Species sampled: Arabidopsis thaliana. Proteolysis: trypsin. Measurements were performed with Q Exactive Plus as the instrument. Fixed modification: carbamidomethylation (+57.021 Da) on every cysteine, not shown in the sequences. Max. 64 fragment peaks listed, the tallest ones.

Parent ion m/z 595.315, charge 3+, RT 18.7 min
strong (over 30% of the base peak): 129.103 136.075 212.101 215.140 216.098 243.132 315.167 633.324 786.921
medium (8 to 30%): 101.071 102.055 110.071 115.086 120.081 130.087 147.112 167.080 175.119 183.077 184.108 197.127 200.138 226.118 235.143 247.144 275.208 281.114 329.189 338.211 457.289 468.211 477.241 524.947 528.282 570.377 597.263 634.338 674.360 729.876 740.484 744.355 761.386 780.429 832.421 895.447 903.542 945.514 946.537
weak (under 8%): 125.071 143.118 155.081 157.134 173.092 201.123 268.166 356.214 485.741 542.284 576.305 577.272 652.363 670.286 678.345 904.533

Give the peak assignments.
175.119 y1+ | 329.189 y3+ | 457.289 y4+ | 570.377 y5+ | 740.484 y7+ | 903.542 y8+ | 674.360 y12++ | 786.921 y14++ | 524.947 y14+++ | 212.101 b2+ | 729.876 y13-NH3++ | 184.108 a2+ | 101.071 immonium Q | 110.071 immonium H | 136.075 immonium Y

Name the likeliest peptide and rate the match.
PNPQGSYHYGLIKPGR
Confidence in the match: 0.99
Other possibilities: none